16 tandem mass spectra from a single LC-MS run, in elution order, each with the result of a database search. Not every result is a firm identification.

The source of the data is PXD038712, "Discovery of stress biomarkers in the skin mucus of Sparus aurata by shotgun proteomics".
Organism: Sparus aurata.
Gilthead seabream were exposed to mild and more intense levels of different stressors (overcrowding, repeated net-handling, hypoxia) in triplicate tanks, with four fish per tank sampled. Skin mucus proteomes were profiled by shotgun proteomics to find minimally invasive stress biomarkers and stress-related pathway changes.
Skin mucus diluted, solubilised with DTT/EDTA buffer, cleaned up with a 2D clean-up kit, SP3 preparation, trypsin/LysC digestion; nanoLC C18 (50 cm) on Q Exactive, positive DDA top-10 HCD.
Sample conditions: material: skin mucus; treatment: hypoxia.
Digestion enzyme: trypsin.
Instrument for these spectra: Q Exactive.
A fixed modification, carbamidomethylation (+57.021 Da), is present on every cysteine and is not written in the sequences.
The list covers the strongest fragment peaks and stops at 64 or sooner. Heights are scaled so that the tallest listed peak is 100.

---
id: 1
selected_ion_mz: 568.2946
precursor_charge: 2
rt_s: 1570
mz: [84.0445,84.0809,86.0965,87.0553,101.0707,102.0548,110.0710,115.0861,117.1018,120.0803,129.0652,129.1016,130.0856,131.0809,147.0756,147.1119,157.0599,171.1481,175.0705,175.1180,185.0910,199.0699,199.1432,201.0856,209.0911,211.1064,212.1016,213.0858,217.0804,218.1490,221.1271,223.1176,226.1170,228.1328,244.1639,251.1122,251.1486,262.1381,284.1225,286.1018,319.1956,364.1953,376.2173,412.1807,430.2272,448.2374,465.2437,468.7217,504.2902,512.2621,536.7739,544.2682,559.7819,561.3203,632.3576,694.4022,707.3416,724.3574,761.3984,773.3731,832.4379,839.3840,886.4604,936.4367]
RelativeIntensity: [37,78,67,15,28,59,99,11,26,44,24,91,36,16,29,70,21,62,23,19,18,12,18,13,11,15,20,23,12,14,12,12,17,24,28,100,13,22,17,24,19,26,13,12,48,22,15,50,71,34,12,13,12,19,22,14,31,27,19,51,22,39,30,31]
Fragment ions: 147.1119 y1 +K | 218.1490 y2 +A | 376.2173 y4 +TG | 724.3574 y7 +GQY | 839.3840 y8 +D | 936.4367 y9 +P | 468.7217 y9++ | 199.1432 b2 +VV | 129.1016 y1-H2O | 130.0856 y1-NH3 | 171.1481 a2 | 84.0445 Q-NH3 immonium | 84.0809 K-NH3 immonium | 101.0707 Q immonium
Peptide call: VVPDGQYTGAK picked at isotope +1
Assignment confidence: 0.99
Calculated monoisotopic mass: 1133.5717 Da
Matched intensity: 31%
Protein match: Protein tyrosine phosphatase non-receptor type 13 (PTPN13, A0A671VDI0)
Protein's organism: Sparus aurata
Measured neutral mass: 1134.575 Da (M+1 peak)

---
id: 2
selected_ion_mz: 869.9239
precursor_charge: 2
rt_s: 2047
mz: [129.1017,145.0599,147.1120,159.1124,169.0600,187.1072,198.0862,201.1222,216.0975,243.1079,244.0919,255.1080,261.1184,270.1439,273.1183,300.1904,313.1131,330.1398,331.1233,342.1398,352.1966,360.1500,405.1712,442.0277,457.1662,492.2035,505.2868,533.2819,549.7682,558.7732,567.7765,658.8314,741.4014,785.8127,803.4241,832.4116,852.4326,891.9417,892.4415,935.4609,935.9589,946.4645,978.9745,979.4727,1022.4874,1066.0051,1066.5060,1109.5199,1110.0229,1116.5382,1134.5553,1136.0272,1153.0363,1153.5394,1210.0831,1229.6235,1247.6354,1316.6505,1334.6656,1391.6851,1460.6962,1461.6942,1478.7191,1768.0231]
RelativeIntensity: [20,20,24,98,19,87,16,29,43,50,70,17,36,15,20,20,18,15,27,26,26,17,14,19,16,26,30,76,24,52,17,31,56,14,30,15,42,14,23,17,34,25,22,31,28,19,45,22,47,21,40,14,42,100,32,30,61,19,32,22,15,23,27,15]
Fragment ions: 261.1184 y3 +QGG | 405.1712 y5 +GS | 492.2035 y6 +S | 533.2819 b5 | 946.4645 b9 | 1134.5553 b11 +ST | 567.7765 b11++ | 1247.6354 b12 +L | 1334.6656 b13 +S | 1391.6851 b14 +G | 1478.7191 b15 +S | 243.1079 y3-H2O | 244.0919 y3-NH3 | 330.1398 y4-H2O | 331.1233 y4-NH3 | 1116.5382 b11-H2O | 558.7732 b11-H2O++ | 1229.6235 b12-H2O | 1316.6505 b13-H2O | 658.8314 b13-H2O++ | 1460.6962 b15-H2O | 1461.6942 b15-NH3 | 505.2868 a5 | 255.1080 int GSQ-H2O | 273.1183 int GSQ | 360.1500 int SGSQ
Peptide call: IGPQHPTTNSTLSGSQGG
Assignment confidence: 0.99
Calculated monoisotopic mass: 1737.8282 Da
Matched intensity: 41%
Protein match: RAB2A, member RAS oncogene family (RAB2A, A0A671XT78)
Protein's organism: Sparus aurata
Measured neutral mass: 1737.833 Da

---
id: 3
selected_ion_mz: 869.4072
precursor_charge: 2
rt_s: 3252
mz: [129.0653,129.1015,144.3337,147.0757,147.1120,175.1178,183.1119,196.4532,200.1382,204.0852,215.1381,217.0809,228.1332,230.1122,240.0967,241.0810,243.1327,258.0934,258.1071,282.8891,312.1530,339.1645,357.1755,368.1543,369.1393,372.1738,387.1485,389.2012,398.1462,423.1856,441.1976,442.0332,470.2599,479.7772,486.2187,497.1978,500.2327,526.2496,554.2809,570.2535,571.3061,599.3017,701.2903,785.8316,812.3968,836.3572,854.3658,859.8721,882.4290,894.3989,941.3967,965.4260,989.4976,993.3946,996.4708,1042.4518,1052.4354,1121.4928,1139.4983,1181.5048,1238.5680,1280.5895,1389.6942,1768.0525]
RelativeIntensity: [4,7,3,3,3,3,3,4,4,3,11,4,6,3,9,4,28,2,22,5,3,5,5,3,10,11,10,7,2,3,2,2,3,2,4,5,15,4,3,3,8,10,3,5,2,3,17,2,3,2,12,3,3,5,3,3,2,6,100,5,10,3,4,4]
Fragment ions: 147.1120 y1 +K | 526.2496 y4 +SYE | 854.3658 y7 +PCA | 941.3967 y8 +S | 1042.4518 y9 +T | 1139.4983 y10 +P | 570.2535 y10++ | 1238.5680 y11 +V | 243.1327 b2 +LE | 372.1738 b3 +E | 500.2327 b4 +Q | 599.3017 b5 +V | 129.1015 y1-H2O | 836.3572 y7-H2O | 1121.4928 y10-H2O | 215.1381 a2 | 571.3061 a5 | 200.1382 int QV-CO | 228.1332 int QV | 230.1122 int EQ-CO | 240.0967 int EQ-H2O | 258.1071 int EQ | 339.1645 int EQV-H2O | 357.1755 int EQV | 369.1393 int EEQ-H2O | 387.1485 int EEQ | 486.2187 int EEQV
Peptide call: LEEQVPTSPCASYEK
Assignment confidence: 0.99
Calculated monoisotopic mass: 1736.7927 Da
Matched intensity: 73%
Protein match: LIM domain and actin-binding protein 1-like (LOC115584052, A0A671YEX2)
Protein's organism: Sparus aurata
Measured neutral mass: 1736.800 Da

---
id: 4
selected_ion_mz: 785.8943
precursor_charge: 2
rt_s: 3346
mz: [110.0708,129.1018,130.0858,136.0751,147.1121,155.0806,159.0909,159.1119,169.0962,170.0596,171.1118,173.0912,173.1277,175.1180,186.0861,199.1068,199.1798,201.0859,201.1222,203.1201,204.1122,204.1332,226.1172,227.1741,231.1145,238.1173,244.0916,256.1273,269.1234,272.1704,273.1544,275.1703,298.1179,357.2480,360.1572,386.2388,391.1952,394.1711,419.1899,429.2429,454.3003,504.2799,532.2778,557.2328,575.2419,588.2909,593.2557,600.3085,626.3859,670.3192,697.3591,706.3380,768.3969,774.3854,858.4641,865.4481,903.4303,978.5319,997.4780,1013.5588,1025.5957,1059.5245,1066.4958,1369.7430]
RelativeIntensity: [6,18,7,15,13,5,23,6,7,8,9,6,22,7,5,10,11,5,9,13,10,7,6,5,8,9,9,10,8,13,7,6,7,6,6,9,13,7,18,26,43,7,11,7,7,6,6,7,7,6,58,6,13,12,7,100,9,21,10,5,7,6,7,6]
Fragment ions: 147.1121 y1 +K | 429.2429 y4 +PNA | 600.3085 y6 +GN | 697.3591 y7 +P | 768.3969 y8 +A | 865.4481 y9 +P | 978.5319 y10 +L | 593.2557 b6 | 706.3380 b7 +L | 129.1018 y1-H2O | 130.0858 y1-NH3 | 201.1222 y2-NH3 | 575.2419 b6-H2O | 226.1172 int APG | 238.1173 int PTG-H2O | 256.1273 int PTG | 269.1234 int PGN | 419.1899 int PTGY | 532.2778 int PTGYL | 136.0751 Y immonium
Peptide call: SSPTGYLPAPGNPNAK
Assignment confidence: 0.90
Calculated monoisotopic mass: 1569.7787 Da
Matched intensity: 48%
Protein match: Integrin beta (ITGB4, A0A671XA95)
Protein's organism: Sparus aurata
Measured neutral mass: 1569.774 Da

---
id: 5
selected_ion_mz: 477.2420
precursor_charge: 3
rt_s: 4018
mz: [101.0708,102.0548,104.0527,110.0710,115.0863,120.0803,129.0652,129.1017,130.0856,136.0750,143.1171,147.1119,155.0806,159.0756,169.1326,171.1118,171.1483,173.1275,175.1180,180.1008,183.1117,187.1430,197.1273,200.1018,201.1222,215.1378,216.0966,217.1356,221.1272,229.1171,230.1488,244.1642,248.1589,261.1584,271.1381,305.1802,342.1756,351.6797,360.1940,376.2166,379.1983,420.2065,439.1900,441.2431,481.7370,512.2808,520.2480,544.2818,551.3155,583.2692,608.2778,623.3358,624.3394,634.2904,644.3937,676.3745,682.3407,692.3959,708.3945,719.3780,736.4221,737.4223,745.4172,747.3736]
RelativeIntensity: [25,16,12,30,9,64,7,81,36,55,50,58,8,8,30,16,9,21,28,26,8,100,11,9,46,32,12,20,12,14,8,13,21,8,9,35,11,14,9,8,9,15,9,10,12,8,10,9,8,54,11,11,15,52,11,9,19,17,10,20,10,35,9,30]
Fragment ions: 147.1119 y1 +K | 248.1589 y2 +T | 305.1802 y3 +G | 420.2065 y4 +D | 583.2692 y5 +Y | 682.3407 y6 +V | 520.2480 b4 | 634.2904 b5 +N | 747.3736 b6 +L | 129.1017 y1-H2O | 130.0856 y1-NH3 | 230.1488 y2-H2O | 719.3780 a6 | 102.0548 E immonium | 120.0803 F immonium | 136.0750 Y immonium
Peptide call: SREFNLVYDGTK picked at isotope +1
Assignment confidence: 0.99
Calculated monoisotopic mass: 1427.7045 Da
Matched intensity: 41%
Protein match: Interferon regulatory factor 6 (IRF6, A0A671TSN8)
Protein's organism: Sparus aurata
Measured neutral mass: 1428.704 Da (M+1 peak)

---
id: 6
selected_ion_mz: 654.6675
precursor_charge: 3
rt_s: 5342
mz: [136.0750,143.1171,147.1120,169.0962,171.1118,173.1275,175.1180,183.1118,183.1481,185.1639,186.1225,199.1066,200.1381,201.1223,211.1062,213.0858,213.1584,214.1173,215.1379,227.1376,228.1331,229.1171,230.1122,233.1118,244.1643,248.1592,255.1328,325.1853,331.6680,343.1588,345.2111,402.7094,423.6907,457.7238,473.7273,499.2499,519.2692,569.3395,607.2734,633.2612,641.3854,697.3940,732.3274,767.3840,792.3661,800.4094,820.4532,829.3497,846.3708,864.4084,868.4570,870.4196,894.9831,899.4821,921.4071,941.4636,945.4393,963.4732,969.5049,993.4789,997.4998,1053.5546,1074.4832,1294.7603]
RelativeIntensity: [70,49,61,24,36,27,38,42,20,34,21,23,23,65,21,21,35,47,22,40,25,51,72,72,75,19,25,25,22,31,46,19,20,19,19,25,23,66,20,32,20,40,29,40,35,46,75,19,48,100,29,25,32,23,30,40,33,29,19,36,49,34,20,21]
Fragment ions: 147.1120 y1 +K | 248.1592 y2 +T | 345.2111 y3 +P | 607.2734 y5 +M(+15.99)D | 864.4084 y8 +GSI | 963.4732 y9 +V | 569.3395 b5 | 697.3940 b6 +Q | 868.4570 b8 +GN | 997.4998 b9 +E | 499.2499 b9++ | 800.4094 y8-CH4SO | 899.4821 y9-CH4SO | 473.7273 y9-NH3++ | 969.5049 a9 | 343.1588 int NEV
Peptide call: IRDALQGNEVGSIM(+15.99)DPTK picked at isotope +2
Assignment confidence: 0.99
Calculated monoisotopic mass: 1958.9731 Da
Matched intensity: 27%
Measured neutral mass: 1960.981 Da (M+2 peak)

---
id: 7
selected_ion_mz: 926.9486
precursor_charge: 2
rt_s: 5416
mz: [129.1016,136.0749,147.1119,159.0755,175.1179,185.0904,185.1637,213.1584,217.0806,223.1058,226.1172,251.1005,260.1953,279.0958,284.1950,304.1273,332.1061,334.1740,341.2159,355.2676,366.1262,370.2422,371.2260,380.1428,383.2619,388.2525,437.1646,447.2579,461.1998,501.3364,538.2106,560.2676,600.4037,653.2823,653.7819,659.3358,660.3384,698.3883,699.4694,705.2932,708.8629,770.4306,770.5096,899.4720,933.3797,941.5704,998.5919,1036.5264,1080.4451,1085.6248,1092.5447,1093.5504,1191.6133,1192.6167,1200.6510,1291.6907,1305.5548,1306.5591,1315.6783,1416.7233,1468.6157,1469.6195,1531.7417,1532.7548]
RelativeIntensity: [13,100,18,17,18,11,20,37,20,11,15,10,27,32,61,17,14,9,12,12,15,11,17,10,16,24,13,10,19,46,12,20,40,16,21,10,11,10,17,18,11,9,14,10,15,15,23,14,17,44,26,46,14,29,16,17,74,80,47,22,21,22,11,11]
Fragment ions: 147.1119 y1 +K | 260.1953 y2 +L | 388.2525 y3 +Q | 501.3364 y4 +L | 600.4037 y5 +V | 699.4694 y6 +V | 770.5096 y7 +A | 941.5704 y9 +GN | 998.5919 y10 +G | 1085.6248 y11 +S | 1200.6510 y12 +D | 1315.6783 y13 +N(+0.98) | 1416.7233 y14 +T | 708.8629 y14++ | 1531.7417 y15 +D | 159.0755 b2 +AS | 437.1646 b4 +YD | 538.2106 b5 +T | 129.1016 y1-H2O | 370.2422 y3-H2O | 371.2260 y3-NH3 | 304.1273 b3-H2O | 332.1061 int DTN(+0.98) | 341.2159 int VLQ | 366.1262 int SYD | 380.1428 int YDT | 383.2619 int AVVL | 136.0749 Y immonium | 1532.7548 y15 M+1
Peptide call: ASYDTN(+0.98)DSGGNAVVLQLK
Assignment confidence: 0.99
Calculated monoisotopic mass: 1851.8850 Da
Matched intensity: 45%
Protein match: Complement C1q-like protein 4 (LOC115589657, A0A671W0R3)
Protein's organism: Sparus aurata
Measured neutral mass: 1851.883 Da

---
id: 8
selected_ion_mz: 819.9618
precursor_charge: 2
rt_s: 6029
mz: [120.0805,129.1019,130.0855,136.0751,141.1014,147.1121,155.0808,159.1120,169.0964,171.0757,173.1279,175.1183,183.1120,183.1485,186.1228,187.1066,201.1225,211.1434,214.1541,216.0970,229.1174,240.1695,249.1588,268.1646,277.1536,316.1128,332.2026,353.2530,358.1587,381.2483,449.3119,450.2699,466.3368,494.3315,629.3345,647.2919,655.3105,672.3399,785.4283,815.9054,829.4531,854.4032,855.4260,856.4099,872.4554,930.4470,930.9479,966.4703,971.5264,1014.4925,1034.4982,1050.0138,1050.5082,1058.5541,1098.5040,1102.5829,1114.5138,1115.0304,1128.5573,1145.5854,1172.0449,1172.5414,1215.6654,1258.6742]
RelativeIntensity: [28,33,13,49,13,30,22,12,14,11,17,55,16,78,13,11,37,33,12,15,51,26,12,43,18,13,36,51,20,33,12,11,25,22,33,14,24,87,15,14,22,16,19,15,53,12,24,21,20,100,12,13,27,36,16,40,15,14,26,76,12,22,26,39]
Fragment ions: 175.1183 y1 +R | 332.2026 y2 +R(+0.98) | 672.3399 y5 +PQD | 785.4283 y6 +I | 872.4554 y7 +S | 971.5264 y8 +V | 1058.5541 y9 +S | 1145.5854 y10 +S | 1258.6742 y11 +L | 268.1646 b3 +LGP | 381.2483 b4 +I | 494.3315 b5 +L | 655.3105 y5-NH3 | 855.4260 y7-NH3 | 1128.5573 y10-NH3 | 240.1695 a3 | 353.2530 a4 | 466.3368 a5
Peptide call: LGPILSSVSIPQDR(+0.98)R
Assignment confidence: 0.90
Calculated monoisotopic mass: 1637.9101 Da
Matched intensity: 39%
Protein match: V-rel avian reticuloendotheliosis viral oncogene homolog A (rela, A0A671TMQ7)
Protein's organism: Sparus aurata
Measured neutral mass: 1637.909 Da

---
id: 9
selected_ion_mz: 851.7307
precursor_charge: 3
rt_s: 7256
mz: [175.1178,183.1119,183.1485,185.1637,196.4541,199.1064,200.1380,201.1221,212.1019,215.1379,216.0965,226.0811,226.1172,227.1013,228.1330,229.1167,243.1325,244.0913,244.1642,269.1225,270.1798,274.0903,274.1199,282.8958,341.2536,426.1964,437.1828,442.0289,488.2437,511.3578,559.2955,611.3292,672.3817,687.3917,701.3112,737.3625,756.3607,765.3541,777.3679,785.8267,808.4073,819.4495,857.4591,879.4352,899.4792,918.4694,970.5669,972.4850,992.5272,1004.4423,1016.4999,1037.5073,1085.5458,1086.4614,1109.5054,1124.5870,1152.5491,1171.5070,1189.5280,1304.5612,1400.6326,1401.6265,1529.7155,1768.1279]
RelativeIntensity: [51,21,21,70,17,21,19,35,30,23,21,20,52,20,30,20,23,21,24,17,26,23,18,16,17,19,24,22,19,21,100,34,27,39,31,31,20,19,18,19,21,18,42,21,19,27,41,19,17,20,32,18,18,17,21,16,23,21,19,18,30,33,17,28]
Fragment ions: 175.1178 y1 +R | 559.2955 y4 +PWT | 672.3817 y5 +L | 857.4591 y7 +GQ | 972.4850 y8 +D | 1189.5280 y10 +GC | 1304.5612 y11 +N(+0.98) | 1401.6265 y12 +P | 701.3112 y12++ | 341.2536 b3 +KIV | 511.3578 b5 +GI | 1152.5491 b10 | 228.1330 int GIG | 270.1798 int IVG
Peptide call: KIVGIGYNCM(+15.99)PN(+0.98)GCDGQLPWTR
Assignment confidence: 0.90
Calculated monoisotopic mass: 2552.1610 Da
Matched intensity: 28%
Measured neutral mass: 2552.170 Da

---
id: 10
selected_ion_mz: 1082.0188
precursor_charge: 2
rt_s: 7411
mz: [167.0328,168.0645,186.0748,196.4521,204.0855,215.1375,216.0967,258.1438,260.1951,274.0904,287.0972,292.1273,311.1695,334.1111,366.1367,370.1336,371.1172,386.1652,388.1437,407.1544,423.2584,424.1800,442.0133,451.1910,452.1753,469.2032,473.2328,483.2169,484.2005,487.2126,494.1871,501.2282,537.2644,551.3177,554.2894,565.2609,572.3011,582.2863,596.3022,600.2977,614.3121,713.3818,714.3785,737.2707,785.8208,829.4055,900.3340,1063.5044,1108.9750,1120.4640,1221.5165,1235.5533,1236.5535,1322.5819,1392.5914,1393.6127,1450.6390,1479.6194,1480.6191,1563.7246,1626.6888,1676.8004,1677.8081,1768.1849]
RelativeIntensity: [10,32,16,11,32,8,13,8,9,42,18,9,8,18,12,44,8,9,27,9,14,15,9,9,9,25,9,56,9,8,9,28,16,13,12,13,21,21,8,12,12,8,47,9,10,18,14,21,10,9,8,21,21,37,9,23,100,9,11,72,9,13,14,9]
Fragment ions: 260.1951 y2 +LK | 423.2584 y3 +Y | 551.3177 y4 +Q | 714.3785 y5 +Y | 829.4055 y6 +D | 1063.5044 y8 +YA | 1235.5533 y10 +GD | 1322.5819 y11 +S | 1393.6127 y12 +A | 1450.6390 y13 +G | 1563.7246 y14 +L | 1676.8004 y15 +I | 386.1652 b4 | 487.2126 b5 +T | 600.2977 b6 +I | 713.3818 b7 +L | 469.2032 b5-H2O | 582.2863 b6-H2O | 572.3011 a6 | 215.1375 int TI | 216.0967 int NT | 287.0972 int N(+0.98)GN | 292.1273 int YQ | 388.1437 int N(+0.98)GNT | 407.1544 int DYQ | 1236.5535 y10 M+1 | 1677.8081 y15 M+1
Peptide call: VN(+0.98)GNTILGASGDYADYQYLK
Assignment confidence: 0.90
Other candidates: VNGN(+0.98)TILGASGDYADYQYLK 0.05
The peaks do not settle the modification site.
Calculated monoisotopic mass: 2162.0168 Da
Matched intensity: 52%
Measured neutral mass: 2162.023 Da

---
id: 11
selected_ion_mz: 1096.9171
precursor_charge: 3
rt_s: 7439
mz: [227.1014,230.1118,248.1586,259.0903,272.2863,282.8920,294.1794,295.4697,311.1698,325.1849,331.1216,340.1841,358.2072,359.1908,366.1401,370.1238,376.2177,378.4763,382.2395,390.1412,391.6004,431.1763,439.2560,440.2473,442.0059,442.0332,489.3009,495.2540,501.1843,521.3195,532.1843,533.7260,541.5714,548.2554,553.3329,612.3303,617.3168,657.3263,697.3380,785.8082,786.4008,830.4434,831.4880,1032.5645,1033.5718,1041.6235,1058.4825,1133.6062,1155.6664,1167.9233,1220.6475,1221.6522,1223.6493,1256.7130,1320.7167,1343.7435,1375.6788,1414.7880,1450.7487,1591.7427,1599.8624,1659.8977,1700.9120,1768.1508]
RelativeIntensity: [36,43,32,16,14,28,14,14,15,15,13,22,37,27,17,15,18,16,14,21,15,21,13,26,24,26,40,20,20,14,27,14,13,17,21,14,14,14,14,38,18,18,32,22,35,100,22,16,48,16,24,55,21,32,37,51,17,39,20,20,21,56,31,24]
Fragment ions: 248.1586 y2 +TK | 376.2177 y3 +Q | 489.3009 y4 +I | 831.4880 y7 +TQI | 1041.6235 y9 +PL | 521.3195 y9++ | 1155.6664 y10 +N | 1256.7130 y11 +T | 1343.7435 y12 +S | 1414.7880 y13 +A | 1599.8624 y15 +GQ | 1700.9120 y16 +T | 548.2554 b5 | 358.2072 y3-H2O | 359.1908 y3-NH3 | 431.1763 b4-H2O | 657.3263 b12-NH3++ | 325.1849 int PVQ | 440.2473 int PLTQ | 553.3329 int PLTQI
Peptide call: MMSVVQTKPVQTSAVTGQASTNPLTQIIQTK picked at isotope +1
Assignment confidence: 0.85
Calculated monoisotopic mass: 3286.7265 Da
Matched intensity: 40%
Protein match: Host cell factor 1 (hcfc1a, A0A671W569)
Protein's organism: Sparus aurata
Measured neutral mass: 3287.729 Da (M+1 peak)

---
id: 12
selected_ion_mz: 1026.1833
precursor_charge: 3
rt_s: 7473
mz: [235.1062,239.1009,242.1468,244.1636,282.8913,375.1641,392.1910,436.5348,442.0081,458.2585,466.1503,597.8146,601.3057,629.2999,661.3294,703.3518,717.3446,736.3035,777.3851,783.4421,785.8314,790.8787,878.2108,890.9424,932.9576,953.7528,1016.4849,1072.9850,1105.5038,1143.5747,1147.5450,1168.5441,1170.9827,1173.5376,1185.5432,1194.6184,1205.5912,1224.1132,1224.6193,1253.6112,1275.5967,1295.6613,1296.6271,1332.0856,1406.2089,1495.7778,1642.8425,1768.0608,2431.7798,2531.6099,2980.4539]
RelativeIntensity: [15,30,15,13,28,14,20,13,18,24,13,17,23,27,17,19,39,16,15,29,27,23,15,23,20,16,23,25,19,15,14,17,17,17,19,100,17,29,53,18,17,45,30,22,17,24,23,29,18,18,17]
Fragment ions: 783.4421 y7 | 1194.6184 y11 | 597.8146 y11++ | 1295.6613 y12 +T | 1495.7778 y14 +SL | 1642.8425 y15 +F | 1224.1132 y22++ | 629.2999 b6 | 1296.6271 b12 | 717.3446 b13++ +H | 790.8787 b14++ +F | 890.9424 b16++ +SL | 601.3057 a6 | 242.1468 int LAG | 1224.6193 y22++ M+1
Peptide call: YSLAGHPSQNQLHFSLTPAQDTGLTVHR picked at isotope +1
Assignment confidence: 0.90
Calculated monoisotopic mass: 3074.5322 Da
Matched intensity: 43%
Measured neutral mass: 3075.528 Da (M+1 peak)

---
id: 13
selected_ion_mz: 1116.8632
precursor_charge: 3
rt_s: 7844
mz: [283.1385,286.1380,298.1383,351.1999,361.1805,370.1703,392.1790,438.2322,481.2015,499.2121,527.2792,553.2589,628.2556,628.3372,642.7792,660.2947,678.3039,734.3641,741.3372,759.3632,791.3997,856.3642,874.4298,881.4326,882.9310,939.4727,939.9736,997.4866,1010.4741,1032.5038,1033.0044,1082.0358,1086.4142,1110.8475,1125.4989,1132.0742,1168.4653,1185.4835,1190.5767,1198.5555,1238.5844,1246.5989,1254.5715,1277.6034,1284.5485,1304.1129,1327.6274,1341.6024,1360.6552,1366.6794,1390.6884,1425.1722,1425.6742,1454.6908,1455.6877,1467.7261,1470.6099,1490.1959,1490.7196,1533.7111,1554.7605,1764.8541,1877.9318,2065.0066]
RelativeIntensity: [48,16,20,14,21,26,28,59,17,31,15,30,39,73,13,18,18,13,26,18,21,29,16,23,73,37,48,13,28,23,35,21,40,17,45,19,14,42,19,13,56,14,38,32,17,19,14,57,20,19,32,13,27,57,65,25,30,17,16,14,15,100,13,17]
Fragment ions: 351.1999 y3 +GFK | 438.2322 y4 +S | 553.2589 y5 +D | 881.4326 y8 +SQI | 1010.4741 y9 +E | 1125.4989 y10 +D | 1238.5844 y11 +L | 1366.6794 y12 +K | 1467.7261 y13 +T | 734.3641 y13++ | 1764.8541 y16 +PAE | 882.9310 y16++ | 1877.9318 y17 +L | 939.4727 y17++ | 1032.5038 y19++ +AD | 1082.0358 y20++ +V | 1246.5989 y23++ +DDV | 1304.1129 y24++ +D | 1360.6552 y25++ +L | 1425.1722 y26++ +E | 283.1385 b3 +PAN | 370.1703 b4 +S | 499.2121 b5 +E | 628.2556 b6 +E | 741.3372 b7 +L | 856.3642 b8 +D | 1086.4142 b10 +DD | 1185.4835 b11 +V | 1284.5485 b12 +V | 1470.6099 b14 +AD | 1341.6024 b25++ | 481.2015 b5-H2O | 1168.4653 b11-NH3 | 1110.8475 parent-NH3+++ | 286.1380 int VAD | 298.1383 int PAE | 527.2792 int PAETK | 939.9736 y17++ M+1 | 1033.0044 y19++ M+1 | 1425.6742 y26++ M+1
Peptide call: PANSEELDDDVVADLPAETKLDESQIDSGFK picked at isotope +1
Assignment confidence: 0.90
Calculated monoisotopic mass: 3346.5576 Da
Matched intensity: 67%
Measured neutral mass: 3347.568 Da (M+1 peak)

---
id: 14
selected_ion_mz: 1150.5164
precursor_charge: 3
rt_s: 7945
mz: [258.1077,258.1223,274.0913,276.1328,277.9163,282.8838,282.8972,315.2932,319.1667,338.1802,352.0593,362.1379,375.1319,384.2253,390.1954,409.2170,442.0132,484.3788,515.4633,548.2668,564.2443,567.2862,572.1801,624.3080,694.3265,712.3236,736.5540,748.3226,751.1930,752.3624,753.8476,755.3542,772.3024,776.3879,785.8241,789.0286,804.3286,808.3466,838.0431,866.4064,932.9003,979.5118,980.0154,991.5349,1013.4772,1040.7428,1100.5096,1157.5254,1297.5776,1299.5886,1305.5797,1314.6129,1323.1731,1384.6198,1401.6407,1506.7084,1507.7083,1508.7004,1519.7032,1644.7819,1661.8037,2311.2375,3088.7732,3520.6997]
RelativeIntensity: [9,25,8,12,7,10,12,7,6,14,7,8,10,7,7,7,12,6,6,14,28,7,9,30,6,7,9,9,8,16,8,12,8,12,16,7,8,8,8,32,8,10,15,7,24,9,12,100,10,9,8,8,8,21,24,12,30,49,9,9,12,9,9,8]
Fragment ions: 338.1802 y2 +YR | 409.2170 y3 +A | 567.2862 y5 +SA | 624.3080 y6 +G | 752.3624 y7 +Q | 866.4064 y8 +N | 1013.4772 y9 +F | 1100.5096 y10 +S | 1157.5254 y11 +G | 1314.6129 y12 +R(+0.98) | 1401.6407 y13 +S | 1661.8037 y15 +FL | 276.1328 b2 +FQ | 748.3226 b6 | 1297.5776 y12-NH3 | 1384.6198 y13-NH3 | 1644.7819 y15-NH3 | 1299.5886 y23-NH3++ | 258.1223 b2-H2O | 258.1077 int QE | 362.1379 int TEM
Peptide call: FQETNQSLTEMDNSYFLSR(+0.98)GSFNQGSAAYR
Assignment confidence: 0.40
Measured neutral mass: 3448.527 Da

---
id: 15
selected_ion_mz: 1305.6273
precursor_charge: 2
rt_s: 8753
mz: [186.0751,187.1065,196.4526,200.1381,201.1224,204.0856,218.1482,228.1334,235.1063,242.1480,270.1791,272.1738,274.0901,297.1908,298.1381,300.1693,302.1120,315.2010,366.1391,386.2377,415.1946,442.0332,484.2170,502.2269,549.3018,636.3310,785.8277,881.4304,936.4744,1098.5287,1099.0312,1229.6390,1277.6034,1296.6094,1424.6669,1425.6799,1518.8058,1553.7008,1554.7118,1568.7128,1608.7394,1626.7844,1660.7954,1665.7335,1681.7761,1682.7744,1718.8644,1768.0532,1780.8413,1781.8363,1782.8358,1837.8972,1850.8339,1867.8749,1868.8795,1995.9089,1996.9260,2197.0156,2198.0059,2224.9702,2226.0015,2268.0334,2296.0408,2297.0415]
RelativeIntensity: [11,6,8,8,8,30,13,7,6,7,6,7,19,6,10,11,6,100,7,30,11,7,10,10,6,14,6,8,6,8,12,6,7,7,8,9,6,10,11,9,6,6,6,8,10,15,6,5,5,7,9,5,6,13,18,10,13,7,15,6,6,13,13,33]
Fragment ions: none
Peptide call: no confident match
Measured neutral mass: 2609.240 Da

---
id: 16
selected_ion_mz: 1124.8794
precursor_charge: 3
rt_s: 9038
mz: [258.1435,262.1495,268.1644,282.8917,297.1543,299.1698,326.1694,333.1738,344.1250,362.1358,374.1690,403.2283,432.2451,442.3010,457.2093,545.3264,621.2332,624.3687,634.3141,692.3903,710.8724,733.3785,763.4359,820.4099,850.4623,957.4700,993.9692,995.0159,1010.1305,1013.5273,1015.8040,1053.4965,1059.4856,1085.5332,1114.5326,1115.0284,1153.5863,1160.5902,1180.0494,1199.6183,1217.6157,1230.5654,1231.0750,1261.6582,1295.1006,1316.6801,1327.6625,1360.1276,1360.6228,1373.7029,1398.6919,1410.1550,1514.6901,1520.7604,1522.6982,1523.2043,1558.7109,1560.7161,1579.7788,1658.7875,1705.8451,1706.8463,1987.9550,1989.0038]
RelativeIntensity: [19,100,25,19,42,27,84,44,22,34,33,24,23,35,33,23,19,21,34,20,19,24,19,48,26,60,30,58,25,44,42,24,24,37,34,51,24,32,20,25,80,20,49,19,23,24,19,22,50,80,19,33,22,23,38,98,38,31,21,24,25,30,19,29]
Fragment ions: 333.1738 y3 +ADK | 432.2451 y4 +V | 545.3264 y5 +L | 692.3903 y6 +F | 763.4359 y7 +A | 850.4623 y8 +S | 1013.5273 y9 +Y | 1160.5902 y10 +F | 1217.6157 y11 +G | 1316.6801 y12 +V | 1373.7029 y13 +G | 1520.7604 y14 +F | 1705.8451 y16 +GQ | 362.1358 b3 +MTE | 621.2332 b5 +MQ | 344.1250 b3-H2O | 299.1698 int IGQ | 1706.8463 y16 M+1
Peptide call: MTEMQTEGQSTSELIGQFGVGFYSAFLVADK picked at isotope +1
Assignment confidence: 0.85
Calculated monoisotopic mass: 3370.5737 Da
Matched intensity: 27%
Measured neutral mass: 3371.616 Da (M+1 peak)